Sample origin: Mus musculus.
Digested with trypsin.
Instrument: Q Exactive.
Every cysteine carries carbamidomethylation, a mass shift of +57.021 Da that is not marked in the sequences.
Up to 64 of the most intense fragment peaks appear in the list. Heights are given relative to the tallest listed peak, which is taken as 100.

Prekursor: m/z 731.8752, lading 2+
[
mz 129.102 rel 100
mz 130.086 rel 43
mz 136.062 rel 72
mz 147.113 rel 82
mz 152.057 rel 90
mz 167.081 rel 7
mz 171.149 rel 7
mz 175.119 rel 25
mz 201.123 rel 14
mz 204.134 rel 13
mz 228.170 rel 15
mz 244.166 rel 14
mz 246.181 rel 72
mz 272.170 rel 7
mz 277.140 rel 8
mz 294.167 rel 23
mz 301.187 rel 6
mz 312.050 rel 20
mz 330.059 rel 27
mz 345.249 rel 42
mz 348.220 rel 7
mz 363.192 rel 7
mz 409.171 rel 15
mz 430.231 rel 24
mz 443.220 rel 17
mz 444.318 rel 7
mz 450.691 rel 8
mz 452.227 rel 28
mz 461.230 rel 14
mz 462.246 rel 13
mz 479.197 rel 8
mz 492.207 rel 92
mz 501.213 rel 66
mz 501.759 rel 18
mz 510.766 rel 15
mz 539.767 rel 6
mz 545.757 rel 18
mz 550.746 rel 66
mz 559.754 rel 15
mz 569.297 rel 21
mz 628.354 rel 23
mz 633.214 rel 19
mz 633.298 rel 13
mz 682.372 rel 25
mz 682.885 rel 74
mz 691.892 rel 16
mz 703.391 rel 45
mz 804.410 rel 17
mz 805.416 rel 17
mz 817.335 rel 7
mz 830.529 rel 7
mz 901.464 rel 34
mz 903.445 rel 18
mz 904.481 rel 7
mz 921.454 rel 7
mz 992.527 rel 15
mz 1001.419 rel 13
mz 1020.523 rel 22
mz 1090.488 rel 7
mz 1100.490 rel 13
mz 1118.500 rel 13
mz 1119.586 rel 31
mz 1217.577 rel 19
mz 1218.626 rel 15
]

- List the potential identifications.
  HRS[Phospho]GDALTTVVVK (confident)

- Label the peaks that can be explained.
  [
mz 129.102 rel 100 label y(1)-H2O
mz 130.086 rel 43 label y(1)-NH3
mz 136.062 rel 72 label ?
mz 147.113 rel 82 label y(1)
mz 152.057 rel 90 label ?
mz 167.081 rel 7 label ?
mz 171.149 rel 7 label ?
mz 175.119 rel 25 label ?
mz 201.123 rel 14 label int. TV
mz 204.134 rel 13 label ?
mz 228.170 rel 15 label y(2)-H2O
mz 244.166 rel 14 label ?
mz 246.181 rel 72 label y(2)
mz 272.170 rel 7 label ?
mz 277.140 rel 8 label b(2)-NH3
mz 294.167 rel 23 label b(2)
mz 301.187 rel 6 label ?
mz 312.050 rel 20 label ?
mz 330.059 rel 27 label ?
mz 345.249 rel 42 label y(3)
mz 348.220 rel 7 label ?
mz 363.192 rel 7 label b(3)-H3PO4
mz 409.171 rel 15 label b(7)++
mz 430.231 rel 24 label ?
mz 443.220 rel 17 label ?
mz 444.318 rel 7 label y(4)
mz 450.691 rel 8 label b(8)-H2O++
mz 452.227 rel 28 label ?
mz 461.230 rel 14 label b(9)-H3PO4++
mz 462.246 rel 13 label ?
mz 479.197 rel 8 label ?
mz 492.207 rel 92 label ?
mz 501.213 rel 66 label b(9)-H2O++
mz 501.759 rel 18 label ?
mz 510.766 rel 15 label b(10)-H3PO4++
mz 539.767 rel 6 label ?
mz 545.757 rel 18 label ?
mz 550.746 rel 66 label b(10)-H2O++
mz 559.754 rel 15 label b(10)++
mz 569.297 rel 21 label ?
mz 628.354 rel 23 label ?
mz 633.214 rel 19 label b(5)
mz 633.298 rel 13 label ?
mz 682.372 rel 25 label ?
mz 682.885 rel 74 label precursor-H3PO4++
mz 691.892 rel 16 label ?
mz 703.391 rel 45 label ?
mz 804.410 rel 17 label ?
mz 805.416 rel 17 label ?
mz 817.335 rel 7 label b(7)
mz 830.529 rel 7 label y(8)
mz 901.464 rel 34 label ?
mz 903.445 rel 18 label ?
mz 904.481 rel 7 label ?
mz 921.454 rel 7 label b(9)-H3PO4
mz 992.527 rel 15 label ?
mz 1001.419 rel 13 label b(9)-H2O
mz 1020.523 rel 22 label b(10)-H3PO4
mz 1090.488 rel 7 label ?
mz 1100.490 rel 13 label b(10)-H2O
mz 1118.500 rel 13 label b(10)
mz 1119.586 rel 31 label b(11)-H3PO4
mz 1217.577 rel 19 label b(11)
mz 1218.626 rel 15 label ?
]

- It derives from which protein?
  Smad nuclear-interacting protein 1 (Snip1, Q8BIZ6), residues 16 to 28.